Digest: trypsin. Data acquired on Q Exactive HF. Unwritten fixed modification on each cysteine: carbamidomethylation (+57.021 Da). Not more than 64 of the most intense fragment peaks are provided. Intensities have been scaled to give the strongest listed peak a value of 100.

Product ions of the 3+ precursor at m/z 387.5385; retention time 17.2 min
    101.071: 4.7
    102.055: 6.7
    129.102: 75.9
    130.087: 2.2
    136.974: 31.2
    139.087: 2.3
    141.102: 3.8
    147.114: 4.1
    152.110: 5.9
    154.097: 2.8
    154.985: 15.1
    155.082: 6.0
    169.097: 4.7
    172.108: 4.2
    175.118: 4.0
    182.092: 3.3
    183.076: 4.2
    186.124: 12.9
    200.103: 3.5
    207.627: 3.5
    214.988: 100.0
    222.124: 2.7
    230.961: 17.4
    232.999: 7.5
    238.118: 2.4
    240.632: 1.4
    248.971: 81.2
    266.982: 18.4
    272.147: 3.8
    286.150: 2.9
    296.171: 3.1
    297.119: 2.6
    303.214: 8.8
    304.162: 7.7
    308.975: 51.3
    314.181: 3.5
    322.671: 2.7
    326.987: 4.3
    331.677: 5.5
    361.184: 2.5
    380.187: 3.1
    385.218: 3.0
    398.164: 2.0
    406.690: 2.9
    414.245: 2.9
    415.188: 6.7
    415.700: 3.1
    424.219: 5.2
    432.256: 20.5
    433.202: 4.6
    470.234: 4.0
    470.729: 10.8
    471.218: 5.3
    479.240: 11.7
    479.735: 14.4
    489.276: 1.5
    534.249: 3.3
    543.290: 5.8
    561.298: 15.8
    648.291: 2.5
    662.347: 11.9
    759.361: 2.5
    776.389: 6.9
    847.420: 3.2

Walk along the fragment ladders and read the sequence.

Precursor m/z = 387.5385, charge = 3+, neutral mass = 1159.594 Da.

From the C-terminus, the y series, with water plus one proton (19.018) as its origin:
y1 147.114: +128.096 = K
y2 303.214: +156.100 = R
y3 432.256: +129.042 = E
y4 561.298: +129.042 = E
y5 662.347: +101.049 = T
y6 776.389: +114.042 = N
y7 847.420: +71.031 = A
Gap between the last y ion and the whole peptide (MH+): 313.18 = a gap that this step does not resolve

b series, N-terminal residue first, counted from a proton (1.007):
b2 186.124: +185.117 = a gap that may be G + K (this step gives no order)
b3 314.181: +128.057 = Q
b4 385.218: +71.037 = A

These steps get as far as [185.117 Da]QANTEERK, leaving the gaps open.

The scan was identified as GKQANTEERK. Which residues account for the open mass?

185.117: GK, 185.116 by calculation
The peptide's calculated mass is 1159.595 Da.

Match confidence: secure, 99%
Fragment annotation: 129.102 (y1-H2O); 432.256 (y3); 561.298 (y4); 479.735 (y8-NH3^2+); 186.124 (b2); 662.347 (y5); 479.240 (y8-H2O^2+); 303.214 (y2); 776.389 (y6); 102.055 (Imm-E); 152.110 (y2^2+); 543.290 (y4-H2O); 331.677 (y5^2+); 424.219 (y7^2+); 101.071 (Imm-Q); 169.097 (b2-NH3); 147.114 (y1); 272.147 (y4-H2O^2+); 207.627 (y3-H2O^2+); 314.181 (b3); 847.420 (y7); 380.187 (y6-NH3^2+); 415.700 (y7-NH3^2+); 296.171 (b3-H2O); 385.218 (b4); 414.245 (y3-H2O); 322.671 (y5-H2O^2+); 759.361 (y6-NH3); 130.087 (y1-NH3)